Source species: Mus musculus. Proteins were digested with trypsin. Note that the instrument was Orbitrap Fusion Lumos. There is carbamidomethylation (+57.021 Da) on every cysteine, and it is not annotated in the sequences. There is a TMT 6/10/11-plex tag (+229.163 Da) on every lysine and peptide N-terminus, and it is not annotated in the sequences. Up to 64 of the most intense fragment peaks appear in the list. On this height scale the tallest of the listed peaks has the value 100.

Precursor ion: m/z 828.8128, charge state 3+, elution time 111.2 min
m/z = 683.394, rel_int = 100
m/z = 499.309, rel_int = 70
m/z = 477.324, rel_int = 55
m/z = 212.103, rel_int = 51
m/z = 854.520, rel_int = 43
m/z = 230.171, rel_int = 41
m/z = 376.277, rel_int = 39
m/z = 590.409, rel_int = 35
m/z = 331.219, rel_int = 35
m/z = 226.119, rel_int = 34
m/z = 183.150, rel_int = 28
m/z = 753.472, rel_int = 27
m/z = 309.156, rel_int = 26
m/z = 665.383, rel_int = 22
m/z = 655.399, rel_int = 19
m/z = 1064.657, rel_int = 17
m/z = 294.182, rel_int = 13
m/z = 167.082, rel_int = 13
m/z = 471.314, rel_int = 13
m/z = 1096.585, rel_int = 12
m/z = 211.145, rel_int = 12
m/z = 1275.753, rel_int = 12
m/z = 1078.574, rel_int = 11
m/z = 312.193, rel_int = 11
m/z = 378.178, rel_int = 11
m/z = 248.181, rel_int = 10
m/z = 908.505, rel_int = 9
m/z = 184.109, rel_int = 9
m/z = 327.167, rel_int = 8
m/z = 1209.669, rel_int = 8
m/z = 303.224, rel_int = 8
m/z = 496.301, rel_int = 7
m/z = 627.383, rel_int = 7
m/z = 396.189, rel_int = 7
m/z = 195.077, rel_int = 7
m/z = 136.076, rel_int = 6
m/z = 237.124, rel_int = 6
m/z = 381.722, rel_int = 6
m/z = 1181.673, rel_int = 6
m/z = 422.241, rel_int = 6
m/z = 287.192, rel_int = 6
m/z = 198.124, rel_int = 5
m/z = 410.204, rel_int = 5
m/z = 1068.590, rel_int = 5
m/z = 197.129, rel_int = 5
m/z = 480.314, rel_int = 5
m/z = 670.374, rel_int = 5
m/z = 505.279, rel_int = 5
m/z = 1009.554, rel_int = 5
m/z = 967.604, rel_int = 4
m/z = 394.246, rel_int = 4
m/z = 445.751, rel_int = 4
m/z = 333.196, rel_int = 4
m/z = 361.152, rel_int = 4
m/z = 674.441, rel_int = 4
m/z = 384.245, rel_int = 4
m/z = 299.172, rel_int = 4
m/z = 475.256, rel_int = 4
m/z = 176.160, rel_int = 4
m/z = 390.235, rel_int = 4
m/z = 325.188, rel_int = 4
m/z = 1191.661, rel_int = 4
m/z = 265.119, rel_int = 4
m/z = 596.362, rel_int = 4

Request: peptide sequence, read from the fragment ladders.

A neutral mass of 2483.417 Da follows from the precursor at m/z 828.8128 with charge 3+.

y-ion ladder, read starting at the C-terminus, from H2O plus a proton (19.018):
y1 376.277: +357.259 = K(+229.16)
y2 477.324: +101.047 = T
y3 590.409: +113.085 = L/I
y4 753.472: +163.063 = Y
y5 854.520: +101.048 = T
y6 967.604: +113.084 = L/I
y7 1064.657: +97.053 = P
y9 1275.753: +211.096 = a gap that fits N + P (order open)
MH+ - last y ion: 1208.67 = a gap (residues unknown)

b ions: N-terminus first, starting mass one proton (1.007):
b1 331.219: +330.212 = T with the terminal +229.16
b3 499.309: +168.090 = a gap that fits A + P (order open)
b4 596.362: +97.053 = P
b5 683.394: +87.032 = S
b7 908.505: +225.111 = a gap that fits P + Q (order open)
b8 1009.554: +101.049 = T
b9 1096.585: +87.031 = S
b10 1209.669: +113.084 = L/I

Together the steps give T[168.090]PS[225.111]TSL[211.096]PLTYLTK, with each open stretch written as its mass. I and L are not distinguished.

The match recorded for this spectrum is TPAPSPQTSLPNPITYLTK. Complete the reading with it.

The gap of 168.090 is PA, calculated 168.090.
The gap of 225.111 is PQ, calculated 225.111.
The gap of 211.096 is PN, calculated 211.096.
Total: 2483.404 Da calculated, 2483.417 Da from the precursor.

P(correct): 99%
Assignments:
* 136.076 = imm. Y
* 183.150 = LP-CO internal
* 184.109 = PN-CO internal
* 198.124 = PQ-CO internal
* 211.145 = LP internal
* 212.103 = PN internal
* 226.119 = PQ internal
* 230.171 = cleaved tag
* 237.124 = TY-CO internal
* 265.119 = TY internal
* 287.192 = y3-NH3 2+
* 294.182 = PIT-H2O internal
* 303.224 = a1
* 309.156 = PNP internal
* 312.193 = PIT internal
* 325.188 = LPN internal
* 327.167 = PQT internal
* 331.219 = b1
* 376.277 = y1
* 410.204 = PSPQ internal
* 422.241 = LPNP internal
* 471.314 = a3
* 475.256 = PITY internal
* 477.324 = y2
* 499.309 = b3
* 590.409 = y3
* 596.362 = b4
* 655.399 = a5
* 665.383 = b5-H2O
* 683.394 = b5
* 753.472 = y4
* 854.520 = y5
* 908.505 = b7
* 967.604 = y6
* 1009.554 = b8
* 1064.657 = y7
* 1068.590 = a9
* 1078.574 = b9-H2O
* 1096.585 = b9
* 1181.673 = a10
* 1191.661 = b10-H2O
* 1209.669 = b10
* 1275.753 = y9